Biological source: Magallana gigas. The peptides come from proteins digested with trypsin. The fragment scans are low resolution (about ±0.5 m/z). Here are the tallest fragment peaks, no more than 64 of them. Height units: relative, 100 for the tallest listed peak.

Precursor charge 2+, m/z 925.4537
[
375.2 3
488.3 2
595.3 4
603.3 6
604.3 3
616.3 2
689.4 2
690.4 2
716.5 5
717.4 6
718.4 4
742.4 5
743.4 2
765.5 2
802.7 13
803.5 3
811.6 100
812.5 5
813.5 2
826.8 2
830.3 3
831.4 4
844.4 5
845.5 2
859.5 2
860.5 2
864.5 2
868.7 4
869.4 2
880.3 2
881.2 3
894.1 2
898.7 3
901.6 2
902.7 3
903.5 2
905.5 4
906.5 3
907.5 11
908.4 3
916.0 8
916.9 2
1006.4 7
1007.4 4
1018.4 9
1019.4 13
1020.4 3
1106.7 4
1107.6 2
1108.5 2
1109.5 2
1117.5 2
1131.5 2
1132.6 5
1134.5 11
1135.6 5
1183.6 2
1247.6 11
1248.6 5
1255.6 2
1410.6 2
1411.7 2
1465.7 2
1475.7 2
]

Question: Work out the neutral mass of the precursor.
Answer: 1848.893 Da = 2 × (m/z − 1.00728).

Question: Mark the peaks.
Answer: {"y3 +VEK": 375.2, "y5 +GY": 595.3, "y6 +F": 742.4, "y7 +Y": 905.5, "y8 +T": 1006.4, "y9 +Q": 1134.5, "y10 +L": 1247.6, "y11 +Y": 1410.6, "y13++ +PN": 811.6, "b5": 603.3, "b6 +L": 716.5, "b7 +Q": 844.4, "b10 +TYF": 1255.6, "b12 +GY": 1475.7, "y9-NH3": 1117.5, "y13-H2O++": 802.7, "y6 isotope": 743.4, "b7 isotope": 845.5, "y7 isotope": 906.5, "y8 isotope": 1007.4, "y9 isotope": 1135.6, "y10 isotope": 1248.6, "y11 isotope": 1411.7}

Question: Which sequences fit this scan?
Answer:
1. IDPNYLQTYFGYVEK (almost certain, 99%)

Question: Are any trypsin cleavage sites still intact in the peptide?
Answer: None present.

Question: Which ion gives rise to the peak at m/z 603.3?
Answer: The signal at m/z 603.3 is annotated b5: the first 5 residues (IDPNY), charge 1+.